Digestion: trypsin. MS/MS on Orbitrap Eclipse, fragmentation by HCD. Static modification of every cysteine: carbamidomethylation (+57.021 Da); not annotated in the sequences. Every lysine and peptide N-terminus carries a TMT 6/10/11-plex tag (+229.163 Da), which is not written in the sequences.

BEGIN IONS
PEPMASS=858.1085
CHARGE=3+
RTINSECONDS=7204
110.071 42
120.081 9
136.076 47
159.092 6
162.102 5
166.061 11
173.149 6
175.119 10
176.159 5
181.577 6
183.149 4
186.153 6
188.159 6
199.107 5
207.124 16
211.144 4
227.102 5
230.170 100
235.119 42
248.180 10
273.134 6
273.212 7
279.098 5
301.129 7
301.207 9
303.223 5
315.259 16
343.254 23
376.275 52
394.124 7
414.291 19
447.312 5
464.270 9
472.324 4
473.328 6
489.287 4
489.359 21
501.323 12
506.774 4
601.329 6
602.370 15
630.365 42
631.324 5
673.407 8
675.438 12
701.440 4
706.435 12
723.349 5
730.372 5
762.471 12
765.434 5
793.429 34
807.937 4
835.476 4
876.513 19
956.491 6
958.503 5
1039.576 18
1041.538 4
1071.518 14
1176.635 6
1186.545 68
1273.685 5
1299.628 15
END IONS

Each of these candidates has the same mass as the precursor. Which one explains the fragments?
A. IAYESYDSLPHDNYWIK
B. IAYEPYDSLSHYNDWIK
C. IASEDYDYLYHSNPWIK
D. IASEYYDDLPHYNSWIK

Choose D, IASEYYDDLPHYNSWIK. Matches among the b and y ions: 8 for A, 5 for B, 10 for C and 17 for D.

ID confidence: 99%
Annotation: 110.07 is imm. H; 136.08 is imm. Y; 159.09 is imm. W; 183.15 is internal LP-CO; 207.12 is internal PH-CO; 211.14 is internal LP; 230.17 is cleaved tag; 235.12 is internal PH; 273.13 is internal HY-CO; 279.10 is internal YD; 301.13 is internal HY; 315.26 is a(1); 343.25 is b(1); 376.28 is y(1); 394.12 is internal YDD; 414.29 is b(2); 473.33 is a(3); 489.36 is y(2); 501.32 is b(3); 602.37 is a(4); 630.37 is b(4); 675.44 is y(3); 762.47 is y(4); 765.43 is a(5); 793.43 is b(5); 876.51 is y(5); 956.49 is b(6); 1039.58 is y(6); 1071.52 is b(7); 1176.64 is y(7); 1186.55 is b(8); 1273.69 is y(8); 1299.63 is b(9)